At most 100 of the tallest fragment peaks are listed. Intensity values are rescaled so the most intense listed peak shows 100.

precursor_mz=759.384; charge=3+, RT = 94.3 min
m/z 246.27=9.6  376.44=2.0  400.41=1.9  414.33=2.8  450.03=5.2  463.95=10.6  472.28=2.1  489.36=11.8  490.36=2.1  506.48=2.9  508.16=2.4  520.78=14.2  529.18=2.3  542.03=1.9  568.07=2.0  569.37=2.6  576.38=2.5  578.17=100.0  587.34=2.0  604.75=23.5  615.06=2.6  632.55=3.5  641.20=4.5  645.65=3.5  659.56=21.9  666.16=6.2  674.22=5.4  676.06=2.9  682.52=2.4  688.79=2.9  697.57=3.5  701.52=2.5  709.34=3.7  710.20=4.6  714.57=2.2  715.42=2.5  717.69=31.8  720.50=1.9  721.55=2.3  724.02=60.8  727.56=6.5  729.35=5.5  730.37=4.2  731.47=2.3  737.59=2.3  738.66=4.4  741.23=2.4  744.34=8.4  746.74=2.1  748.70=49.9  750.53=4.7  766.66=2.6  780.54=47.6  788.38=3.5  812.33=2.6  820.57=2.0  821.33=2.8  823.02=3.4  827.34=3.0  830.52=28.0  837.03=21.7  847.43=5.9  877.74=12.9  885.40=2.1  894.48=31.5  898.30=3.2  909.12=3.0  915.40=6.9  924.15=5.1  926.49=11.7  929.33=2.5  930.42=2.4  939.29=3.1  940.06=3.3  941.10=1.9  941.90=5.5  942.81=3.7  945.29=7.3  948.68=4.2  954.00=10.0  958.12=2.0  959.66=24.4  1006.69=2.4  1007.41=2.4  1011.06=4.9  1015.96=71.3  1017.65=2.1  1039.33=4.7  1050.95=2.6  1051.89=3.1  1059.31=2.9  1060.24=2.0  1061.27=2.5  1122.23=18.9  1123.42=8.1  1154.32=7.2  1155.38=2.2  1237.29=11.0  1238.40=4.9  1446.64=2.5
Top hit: [+229.1629]-RAEDGS[-18.0106]VIDYELIDQDAR, 0.45 / [+229.1629]-RAED[-18.0106]GSVIDYELIDQDAR, 0.40
Taxon: Homo sapiens
Precursor neutral mass: 2275.130 Da
Interpreted peaks for the leading candidate: {"y2+": 246.27, "b7++": 463.95, "y4+": 489.36, "y4+ M+1": 490.36, "b8++": 520.78, "b9++": 578.17, "b10++": 659.56, "y11++": 676.06, "b4+": 701.52, "y6+": 717.69, "b11++": 724.02, "b12++": 780.54, "y7+": 830.52, "b13++ or y15-H2O++": 837.03, "b14++": 894.48, "b7+": 926.49, "y8+": 959.66, "b16++": 1015.96}

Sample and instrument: Sample from Homo sapiens. Digestion of the proteins employed trypsin. Instrument and fragmentation method: Orbitrap Fusion, CID. Low-resolution MS/MS; allow 0.5 m/z on fragment masses.